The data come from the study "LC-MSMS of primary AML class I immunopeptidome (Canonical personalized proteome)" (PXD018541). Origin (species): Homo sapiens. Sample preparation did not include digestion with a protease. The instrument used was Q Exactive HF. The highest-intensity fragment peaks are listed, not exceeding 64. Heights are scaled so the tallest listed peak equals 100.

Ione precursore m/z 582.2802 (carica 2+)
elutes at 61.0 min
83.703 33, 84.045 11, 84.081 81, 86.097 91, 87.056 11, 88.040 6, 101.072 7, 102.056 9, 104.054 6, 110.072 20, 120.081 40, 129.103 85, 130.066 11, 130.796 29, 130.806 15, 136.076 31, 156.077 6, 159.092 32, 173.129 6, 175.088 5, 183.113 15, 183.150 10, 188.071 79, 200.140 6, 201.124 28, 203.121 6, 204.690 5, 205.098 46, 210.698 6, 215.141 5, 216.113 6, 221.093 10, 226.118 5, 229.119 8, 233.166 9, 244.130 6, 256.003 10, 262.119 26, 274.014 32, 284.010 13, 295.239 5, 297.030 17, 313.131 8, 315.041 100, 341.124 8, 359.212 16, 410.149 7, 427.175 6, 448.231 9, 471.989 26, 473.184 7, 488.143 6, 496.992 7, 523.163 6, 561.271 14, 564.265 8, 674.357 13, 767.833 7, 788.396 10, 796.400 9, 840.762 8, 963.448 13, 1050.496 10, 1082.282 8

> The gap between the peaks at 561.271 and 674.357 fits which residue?
Spacing 113.086 -> leucine or isoleucine (L/I), residue mass 113.084.

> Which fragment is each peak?
205.098 y1, 262.119 y2, 359.212 b3, 561.271 b5, 674.357 b6, 788.396 b7, 473.184 y4-NH3, 84.081 immonium K-NH3, 86.097 immonium L/I, 87.056 immonium N, 88.040 immonium D, 104.054 immonium M, 159.092 immonium W

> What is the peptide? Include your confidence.
KMVSDINNGW
Match probability: 0.99

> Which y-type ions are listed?
y1 and y2.

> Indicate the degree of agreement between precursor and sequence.
The calculated value is m/z 582.2793, and the resulting error is +1.5 ppm.